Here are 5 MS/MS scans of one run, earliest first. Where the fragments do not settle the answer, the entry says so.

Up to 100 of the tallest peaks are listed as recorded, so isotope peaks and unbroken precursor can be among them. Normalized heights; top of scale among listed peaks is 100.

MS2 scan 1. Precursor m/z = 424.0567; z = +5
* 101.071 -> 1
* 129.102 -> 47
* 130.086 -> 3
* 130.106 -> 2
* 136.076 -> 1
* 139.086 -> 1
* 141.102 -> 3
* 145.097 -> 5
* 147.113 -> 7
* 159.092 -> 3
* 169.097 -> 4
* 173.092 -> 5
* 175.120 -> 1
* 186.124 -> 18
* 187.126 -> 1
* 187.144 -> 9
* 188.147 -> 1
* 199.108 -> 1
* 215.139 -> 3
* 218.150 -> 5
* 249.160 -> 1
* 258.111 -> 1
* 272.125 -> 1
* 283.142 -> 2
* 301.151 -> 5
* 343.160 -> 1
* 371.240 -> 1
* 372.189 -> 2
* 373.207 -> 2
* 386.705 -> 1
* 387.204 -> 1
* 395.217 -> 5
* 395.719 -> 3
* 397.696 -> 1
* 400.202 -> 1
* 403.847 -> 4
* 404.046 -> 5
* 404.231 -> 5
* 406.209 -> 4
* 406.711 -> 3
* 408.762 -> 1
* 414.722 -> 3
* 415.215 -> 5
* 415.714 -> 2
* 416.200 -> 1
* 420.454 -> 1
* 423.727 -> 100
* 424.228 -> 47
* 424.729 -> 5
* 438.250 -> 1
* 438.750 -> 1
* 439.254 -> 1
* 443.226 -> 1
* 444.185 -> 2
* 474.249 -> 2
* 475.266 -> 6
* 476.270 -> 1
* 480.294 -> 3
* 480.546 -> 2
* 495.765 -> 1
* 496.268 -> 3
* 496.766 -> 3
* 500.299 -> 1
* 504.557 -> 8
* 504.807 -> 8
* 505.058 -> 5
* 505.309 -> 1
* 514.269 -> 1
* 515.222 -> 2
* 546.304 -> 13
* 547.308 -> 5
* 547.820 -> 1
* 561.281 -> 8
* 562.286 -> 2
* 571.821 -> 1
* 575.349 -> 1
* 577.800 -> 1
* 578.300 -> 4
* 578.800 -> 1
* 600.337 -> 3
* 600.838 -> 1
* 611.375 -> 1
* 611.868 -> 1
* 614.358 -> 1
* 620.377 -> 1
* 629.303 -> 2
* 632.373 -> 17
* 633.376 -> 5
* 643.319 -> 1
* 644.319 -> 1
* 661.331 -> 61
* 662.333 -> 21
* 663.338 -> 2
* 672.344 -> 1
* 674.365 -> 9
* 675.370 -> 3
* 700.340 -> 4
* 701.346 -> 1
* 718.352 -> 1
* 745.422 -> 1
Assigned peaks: 175.120 y1, 674.365 y6, 373.207 y7 2+, 420.454 precursor-H2O 5+, 675.370 y6 iso1
Possible identities:
#1 KLSFIILSLVSGLAFSAPPR 0.50

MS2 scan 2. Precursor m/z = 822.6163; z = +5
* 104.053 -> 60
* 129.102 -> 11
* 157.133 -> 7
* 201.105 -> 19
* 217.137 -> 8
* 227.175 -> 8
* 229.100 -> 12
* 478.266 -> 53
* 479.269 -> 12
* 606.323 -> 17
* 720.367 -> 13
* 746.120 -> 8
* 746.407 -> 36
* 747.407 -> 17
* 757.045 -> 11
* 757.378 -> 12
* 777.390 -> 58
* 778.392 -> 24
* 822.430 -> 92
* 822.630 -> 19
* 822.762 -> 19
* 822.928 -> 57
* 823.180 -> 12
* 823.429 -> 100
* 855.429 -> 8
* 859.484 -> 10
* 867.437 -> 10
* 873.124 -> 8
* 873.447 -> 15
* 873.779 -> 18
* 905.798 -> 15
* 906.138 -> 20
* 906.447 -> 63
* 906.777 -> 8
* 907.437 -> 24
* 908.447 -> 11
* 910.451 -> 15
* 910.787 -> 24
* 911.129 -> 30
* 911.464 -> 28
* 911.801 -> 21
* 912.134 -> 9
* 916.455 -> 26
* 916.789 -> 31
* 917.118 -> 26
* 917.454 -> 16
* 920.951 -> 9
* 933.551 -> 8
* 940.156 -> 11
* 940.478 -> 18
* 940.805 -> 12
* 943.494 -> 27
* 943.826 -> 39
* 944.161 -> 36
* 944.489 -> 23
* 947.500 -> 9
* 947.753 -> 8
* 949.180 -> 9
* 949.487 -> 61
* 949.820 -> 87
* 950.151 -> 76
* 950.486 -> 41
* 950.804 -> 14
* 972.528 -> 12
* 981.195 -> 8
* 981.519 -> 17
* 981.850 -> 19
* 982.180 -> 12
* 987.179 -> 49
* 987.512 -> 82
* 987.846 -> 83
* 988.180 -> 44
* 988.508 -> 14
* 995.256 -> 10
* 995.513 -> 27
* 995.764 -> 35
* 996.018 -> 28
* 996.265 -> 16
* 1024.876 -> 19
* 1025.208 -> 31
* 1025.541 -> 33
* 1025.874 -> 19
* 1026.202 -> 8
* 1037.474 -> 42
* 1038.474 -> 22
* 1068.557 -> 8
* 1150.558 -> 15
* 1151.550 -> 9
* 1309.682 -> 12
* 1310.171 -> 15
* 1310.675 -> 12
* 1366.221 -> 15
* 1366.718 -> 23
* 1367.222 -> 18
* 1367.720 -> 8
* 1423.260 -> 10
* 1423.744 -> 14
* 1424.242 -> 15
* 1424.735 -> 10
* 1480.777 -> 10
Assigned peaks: 478.266 y4, 606.323 y6, 720.367 y7, 777.390 y8, 906.447 y9, 1037.474 y10, 1150.558 y11, 229.100 b2, 916.455 b23 3+, 949.487 b24 3+, 987.179 b25 3+, 1024.876 b26 3+, 1068.557 b27 3+, 129.102 y1-H2O, 201.105 a2, 227.175 LL internal, 104.053 M immonium, 479.269 y4 iso1, 778.392 y8 iso1, 916.789 b23 3+ iso1, 917.118 b23 3+ iso2, 917.454 b23 3+ iso3, 949.820 b24 3+ iso1, 950.151 b24 3+ iso2, 950.486 b24 3+ iso3, 987.512 b25 3+ iso1, 987.846 b25 3+ iso2, 988.180 b25 3+ iso3, 1025.208 b26 3+ iso1, 1025.541 b26 3+ iso2, 1025.874 b26 3+ iso3, 1038.474 y10 iso1
Possible identities:
#1 MPPEQLKFHEELMRRYGVSSFPSVLLMEGNGAPYAK 0.90
Molecular formula: C185H286N48O52S3 | Error: +1.9 ppm | Backbone bonds with an ion: 10 of 35 | Species: Akkermansia muciniphila | Order taken from the database: M1-P2, P3-S23, G31-A32, P33-K36

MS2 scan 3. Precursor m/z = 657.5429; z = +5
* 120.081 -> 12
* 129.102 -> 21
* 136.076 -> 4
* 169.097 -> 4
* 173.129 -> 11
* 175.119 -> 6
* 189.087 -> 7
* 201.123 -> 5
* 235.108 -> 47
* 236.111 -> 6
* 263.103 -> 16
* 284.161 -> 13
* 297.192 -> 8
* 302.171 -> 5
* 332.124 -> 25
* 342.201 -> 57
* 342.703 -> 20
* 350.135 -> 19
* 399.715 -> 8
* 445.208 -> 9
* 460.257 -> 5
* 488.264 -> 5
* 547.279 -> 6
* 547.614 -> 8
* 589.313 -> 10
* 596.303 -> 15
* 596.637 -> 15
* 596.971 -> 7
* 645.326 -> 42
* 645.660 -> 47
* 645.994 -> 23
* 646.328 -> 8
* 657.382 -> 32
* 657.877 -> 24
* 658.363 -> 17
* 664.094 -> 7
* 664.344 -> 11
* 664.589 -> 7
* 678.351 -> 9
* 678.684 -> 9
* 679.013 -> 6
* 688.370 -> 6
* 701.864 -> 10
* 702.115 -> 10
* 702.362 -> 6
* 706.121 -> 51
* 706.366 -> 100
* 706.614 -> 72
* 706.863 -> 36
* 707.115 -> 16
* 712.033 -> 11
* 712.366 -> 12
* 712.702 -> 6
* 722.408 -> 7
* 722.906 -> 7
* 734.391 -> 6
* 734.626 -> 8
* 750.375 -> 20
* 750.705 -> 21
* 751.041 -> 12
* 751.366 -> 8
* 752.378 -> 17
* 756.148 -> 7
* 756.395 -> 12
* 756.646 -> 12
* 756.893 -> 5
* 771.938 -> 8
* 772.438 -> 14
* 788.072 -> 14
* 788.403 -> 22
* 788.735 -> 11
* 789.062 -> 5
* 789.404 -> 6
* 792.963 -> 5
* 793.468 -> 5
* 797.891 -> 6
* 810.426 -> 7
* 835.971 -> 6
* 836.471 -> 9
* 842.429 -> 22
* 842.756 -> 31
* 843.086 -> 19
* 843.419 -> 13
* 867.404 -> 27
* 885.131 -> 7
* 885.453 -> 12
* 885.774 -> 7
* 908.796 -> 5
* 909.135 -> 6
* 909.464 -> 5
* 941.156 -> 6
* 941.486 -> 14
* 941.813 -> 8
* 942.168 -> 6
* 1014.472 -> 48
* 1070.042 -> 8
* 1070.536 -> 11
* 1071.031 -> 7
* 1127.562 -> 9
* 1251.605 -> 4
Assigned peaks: 175.119 y1, 342.201 y6 2+, 399.715 y7 2+, 547.279 y14 3+, 596.303 y15 3+, 645.326 y16 3+, 678.351 y17 3+, 712.033 y18 3+, 750.375 y19 3+, 788.072 y20 3+, 842.429 y21 3+, 885.131 y22 3+, 908.796 y23 3+, 941.156 y24 3+, 263.103 b2, 350.135 b3, 332.124 b3-H2O, 445.208 b4-H2O, 235.108 a2, 297.192 PAK internal, 460.257 PAKY internal, 688.370 PAKYLD internal, 120.081 F immonium, 136.076 Y immonium, 236.111 a2 iso1, 342.703 y6 2+ iso1, 547.614 y14 3+ iso1, 596.637 y15 3+ iso1, 596.971 y15 3+ iso2, 645.660 y16 3+ iso1, 645.994 y16 3+ iso2, 646.328 y16 3+ iso3, 678.684 y17 3+ iso1, 679.013 y17 3+ iso2, 712.366 y18 3+ iso1, 712.702 y18 3+ iso2, 750.705 y19 3+ iso1, 751.041 y19 3+ iso2, 788.403 y20 3+ iso1, 788.735 y20 3+ iso2, 789.062 y20 3+ iso3, 842.756 y21 3+ iso1, 843.086 y21 3+ iso2, 843.419 y21 3+ iso3, 909.135 y23 3+ iso1, 909.464 y23 3+ iso2, 941.486 y24 3+ iso1, 941.813 y24 3+ iso2
Possible identities:
#1 DFSIPAKYLDTVFFAEQNRKDDSRPPAR 0.90
Molecular formula: C147H223N41O45 | Error: +10.9 ppm | Backbone bonds with an ion: 16 of 27 | Species: Akkermansia muciniphila | Order taken from the database: D1-F2, A15-D21, S23-A27
Probably co-isolated: TSIFDYTCLPR (2+, m/z 658.33): 189.087 b2, 302.171 b3, 488.264 y4, 589.313 y5, 752.378 y6, 867.404 y7, 1014.472 y8, 1127.562 y9

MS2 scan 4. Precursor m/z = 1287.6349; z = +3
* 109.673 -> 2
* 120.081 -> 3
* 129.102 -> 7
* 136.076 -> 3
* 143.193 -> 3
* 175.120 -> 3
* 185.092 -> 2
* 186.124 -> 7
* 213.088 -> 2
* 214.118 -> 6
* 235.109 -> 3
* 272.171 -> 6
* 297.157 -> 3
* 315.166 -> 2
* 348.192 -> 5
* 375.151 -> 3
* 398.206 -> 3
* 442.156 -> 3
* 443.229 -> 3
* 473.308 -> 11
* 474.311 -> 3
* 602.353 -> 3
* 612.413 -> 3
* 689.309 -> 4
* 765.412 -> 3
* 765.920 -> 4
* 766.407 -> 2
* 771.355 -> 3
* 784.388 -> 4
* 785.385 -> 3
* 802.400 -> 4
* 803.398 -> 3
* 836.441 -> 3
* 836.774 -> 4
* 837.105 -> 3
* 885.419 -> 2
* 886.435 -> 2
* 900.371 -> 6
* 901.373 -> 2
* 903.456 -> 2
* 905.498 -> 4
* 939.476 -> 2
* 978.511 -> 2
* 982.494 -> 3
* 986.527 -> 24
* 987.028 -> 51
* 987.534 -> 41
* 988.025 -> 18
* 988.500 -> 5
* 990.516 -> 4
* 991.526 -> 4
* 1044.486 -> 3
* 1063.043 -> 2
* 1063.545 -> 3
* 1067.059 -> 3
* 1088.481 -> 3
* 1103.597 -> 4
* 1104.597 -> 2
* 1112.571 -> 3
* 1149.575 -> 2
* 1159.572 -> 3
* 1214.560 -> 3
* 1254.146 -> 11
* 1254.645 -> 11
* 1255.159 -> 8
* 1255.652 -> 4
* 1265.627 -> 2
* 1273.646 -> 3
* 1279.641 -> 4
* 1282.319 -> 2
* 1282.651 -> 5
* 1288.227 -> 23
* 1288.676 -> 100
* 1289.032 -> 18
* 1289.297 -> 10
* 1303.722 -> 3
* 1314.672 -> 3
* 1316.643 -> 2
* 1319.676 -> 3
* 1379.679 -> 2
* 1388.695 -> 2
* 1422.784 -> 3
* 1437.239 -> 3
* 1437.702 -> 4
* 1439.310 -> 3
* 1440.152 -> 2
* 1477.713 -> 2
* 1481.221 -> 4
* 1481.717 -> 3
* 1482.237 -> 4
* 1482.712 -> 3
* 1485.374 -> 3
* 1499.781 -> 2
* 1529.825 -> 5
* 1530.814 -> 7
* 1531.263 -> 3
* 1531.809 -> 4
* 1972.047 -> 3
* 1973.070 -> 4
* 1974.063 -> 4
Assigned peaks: 473.308 y4, 602.353 y5, 990.516 y9, 1103.597 y10, 1303.722 y12, 1529.825 y14, 765.412 y14 2+, 1972.047 y18, 986.527 y18 2+, 214.118 b2, 315.166 b3, 689.309 b7, 802.400 b8, 903.456 b9, 129.102 y1-H2O, 297.157 b3-H2O, 398.206 b4-H2O, 784.388 b8-H2O, 885.419 b9-H2O, 186.124 a2, 375.151 TTGD internal, 442.156 PDND internal, 443.229 PPTF internal, 120.081 F immonium, 474.311 y4 iso1, 765.920 y14 2+ iso1, 785.385 b8-H2O iso1, 803.398 b8 iso1, 987.028 y18 2+ iso1, 987.534 y18 2+ iso2, 991.526 y9 iso1, 1104.597 y10 iso1
Possible identities:
#1 NVTTGDTITSPDNDICLEPPTFPETVISMAVEPKTK 0.90
Molecular formula: C167H270N40O60S2 | Error: +2.1 ppm | Backbone bonds with an ion: 12 of 35 | Species: Akkermansia muciniphila | Order taken from the database: N1-V2, T4-T7, S10-E18, P19-F22, P23-E24, T25-V26, S28-V31, P33-K36

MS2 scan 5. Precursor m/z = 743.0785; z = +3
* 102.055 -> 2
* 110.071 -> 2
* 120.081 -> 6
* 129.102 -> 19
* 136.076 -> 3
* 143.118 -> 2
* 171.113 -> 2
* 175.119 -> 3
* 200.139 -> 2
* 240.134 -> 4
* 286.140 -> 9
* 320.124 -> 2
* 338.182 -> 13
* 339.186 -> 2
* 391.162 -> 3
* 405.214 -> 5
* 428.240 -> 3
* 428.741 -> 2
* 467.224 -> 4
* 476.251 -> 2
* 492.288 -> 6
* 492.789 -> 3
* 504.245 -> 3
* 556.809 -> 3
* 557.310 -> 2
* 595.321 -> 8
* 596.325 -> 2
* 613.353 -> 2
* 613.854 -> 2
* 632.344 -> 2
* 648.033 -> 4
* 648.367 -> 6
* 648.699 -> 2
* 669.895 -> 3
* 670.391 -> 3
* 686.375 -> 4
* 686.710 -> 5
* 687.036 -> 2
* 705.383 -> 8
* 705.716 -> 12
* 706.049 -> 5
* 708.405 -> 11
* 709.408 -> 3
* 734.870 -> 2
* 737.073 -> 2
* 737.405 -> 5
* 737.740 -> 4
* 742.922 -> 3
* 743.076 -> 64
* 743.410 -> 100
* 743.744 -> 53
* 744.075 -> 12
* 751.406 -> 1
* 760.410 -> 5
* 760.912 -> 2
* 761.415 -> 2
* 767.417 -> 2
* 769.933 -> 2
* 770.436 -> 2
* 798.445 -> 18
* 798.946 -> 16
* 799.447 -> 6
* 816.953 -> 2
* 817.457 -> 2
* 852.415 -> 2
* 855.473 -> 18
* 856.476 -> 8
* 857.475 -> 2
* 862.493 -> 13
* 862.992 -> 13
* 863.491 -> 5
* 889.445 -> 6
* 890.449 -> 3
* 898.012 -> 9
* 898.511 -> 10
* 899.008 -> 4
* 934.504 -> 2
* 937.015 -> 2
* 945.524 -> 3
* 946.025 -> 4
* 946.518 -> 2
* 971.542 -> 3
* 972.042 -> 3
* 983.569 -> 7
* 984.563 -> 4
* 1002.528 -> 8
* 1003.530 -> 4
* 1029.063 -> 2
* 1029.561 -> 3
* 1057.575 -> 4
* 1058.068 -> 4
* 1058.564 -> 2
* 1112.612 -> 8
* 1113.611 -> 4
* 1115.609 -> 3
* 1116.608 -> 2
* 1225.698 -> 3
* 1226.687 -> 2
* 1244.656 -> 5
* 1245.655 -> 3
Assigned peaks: 175.119 y1, 338.182 y2, 467.224 y3, 595.321 y4, 708.405 y5, 855.473 y6, 428.240 y6 2+, 983.569 y7, 492.288 y7 2+, 1112.612 y8, 556.809 y8 2+, 1225.698 y9, 613.353 y9 2+, 669.895 y10 2+, 769.933 y12 2+, 798.445 y13 2+, 862.493 y14 2+, 898.012 y15 2+, 971.542 y16 2+, 648.033 y16 3+, 1029.063 y17 2+, 686.375 y17 3+, 1057.575 y18 2+, 705.383 y18 3+, 171.113 b2, 286.140 b3, 504.245 b5, 632.344 b6, 889.445 b9, 1002.528 b10, 1115.609 b11, 1244.656 b12, 816.953 b15 2+, 945.524 b17 2+, 751.406 b14-H2O 2+, 143.118 a2, 476.251 a5, 737.073 precursor-H2O 3+, 737.405 precursor-NH3 3+, 743.076 precursor 3+, 200.139 AK internal, 320.124 GDF internal, 391.162 GDFA internal, 405.214 EKF internal, 102.055 E immonium, 120.081 F immonium, 136.076 Y immonium, 339.186 y2 iso1, 428.741 y6 2+ iso1, 492.789 y7 2+ iso1, 557.310 y8 2+ iso1, 596.325 y4 iso1, 613.854 y9 2+ iso1, 648.367 y16 3+ iso1, 648.699 y16 3+ iso2, 670.391 y10 2+ iso1, 686.710 y17 3+ iso1, 705.716 y18 3+ iso1, 706.049 y18 3+ iso2, 709.408 y5 iso1, 737.740 precursor-NH3 3+ iso1, 743.410 precursor 3+ iso1, 743.744 precursor 3+ iso2, 744.075 precursor 3+ iso3, 770.436 y12 2+ iso1, 798.946 y13 2+ iso1, 799.447 y13 2+ iso2, 817.457 b15 2+ iso1, 856.476 y6 iso1, 857.475 y6 iso2, 862.992 y14 2+ iso1, 863.491 y14 2+ iso2, 890.449 b9 iso1, 898.511 y15 2+ iso1, 899.008 y15 2+ iso2, 946.025 b17 2+ iso1, 946.518 b17 2+ iso2, 972.042 y16 2+ iso1, 1003.530 b10 iso1, 1029.561 y17 2+ iso1, 1058.068 y18 2+ iso1, 1058.564 y18 2+ iso2, 1113.611 y8 iso1, 1116.608 b11 iso1, 1245.655 b12 iso1
Possible identities:
#1 LGDFAKGAELLEKFLKEYR 0.99
Molecular formula: C104H163N25O29 | Error: +4.0 ppm | Backbone bonds with an ion: 17 of 18 | Species: Akkermansia muciniphila | Order taken from the database: A8-E9

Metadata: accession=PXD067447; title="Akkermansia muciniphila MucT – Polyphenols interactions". Taxon: Akkermansia muciniphila ATCC BAA-835. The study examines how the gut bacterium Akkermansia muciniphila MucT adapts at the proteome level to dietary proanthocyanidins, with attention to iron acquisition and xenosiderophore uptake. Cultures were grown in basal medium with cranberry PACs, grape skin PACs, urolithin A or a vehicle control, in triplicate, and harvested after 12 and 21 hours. Recorded for this sample: strain: MucT (ATCC BAA-835); material: cells; medium: basal medium; treatment: vehicle control; time: 12 h. Peptides were generated by digestion with trypsin. Precursors were fragmented using HCD; instrument: Orbitrap Exploris 480.